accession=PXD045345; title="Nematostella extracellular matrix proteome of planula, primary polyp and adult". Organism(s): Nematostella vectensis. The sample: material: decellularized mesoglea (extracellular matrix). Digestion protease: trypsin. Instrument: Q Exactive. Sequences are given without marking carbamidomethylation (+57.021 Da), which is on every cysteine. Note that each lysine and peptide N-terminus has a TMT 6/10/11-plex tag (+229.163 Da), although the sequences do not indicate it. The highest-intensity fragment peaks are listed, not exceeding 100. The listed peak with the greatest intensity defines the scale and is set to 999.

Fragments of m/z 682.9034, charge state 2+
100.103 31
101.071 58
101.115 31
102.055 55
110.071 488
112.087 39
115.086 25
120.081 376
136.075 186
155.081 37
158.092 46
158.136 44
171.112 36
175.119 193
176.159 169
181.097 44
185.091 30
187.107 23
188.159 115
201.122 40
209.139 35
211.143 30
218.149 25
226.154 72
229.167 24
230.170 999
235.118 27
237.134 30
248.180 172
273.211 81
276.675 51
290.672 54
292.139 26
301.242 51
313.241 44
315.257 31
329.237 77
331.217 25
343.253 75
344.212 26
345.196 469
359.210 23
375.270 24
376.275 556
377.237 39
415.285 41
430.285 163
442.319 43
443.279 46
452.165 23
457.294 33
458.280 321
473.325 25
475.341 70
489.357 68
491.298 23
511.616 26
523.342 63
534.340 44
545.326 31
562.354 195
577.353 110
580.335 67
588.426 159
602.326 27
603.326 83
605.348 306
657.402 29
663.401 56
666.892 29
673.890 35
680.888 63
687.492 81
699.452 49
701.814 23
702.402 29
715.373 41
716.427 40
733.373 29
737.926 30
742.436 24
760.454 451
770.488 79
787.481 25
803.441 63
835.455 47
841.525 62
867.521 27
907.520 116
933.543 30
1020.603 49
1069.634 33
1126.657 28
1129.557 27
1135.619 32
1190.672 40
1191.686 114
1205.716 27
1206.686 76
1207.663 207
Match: DIFPTWK
Confidence: 99%
Modifications: only the fixed ones; Monoisotopic mass: 1363.7906 Da; Precursor error: +1.2 ppm; Protein match: Prenylcysteine lyase domain-containing protein (NEMVEDRAFT_v1g22904, A7S5I0)
Explained peaks: y1 at 376.275; y2 at 562.354; y3 at 663.401; y4 at 760.454; y5 at 907.520; y6 at 1020.603; b1 at 345.196; b2 at 458.280; b3 at 605.348; b4 at 702.402; b5 at 803.441; y2-NH3 at 545.326; y4-H2O at 742.436; a2 at 430.285; a3 at 577.353; precursor-H2O++ at 673.890; F immonium at 120.081; cleaved tag at 230.170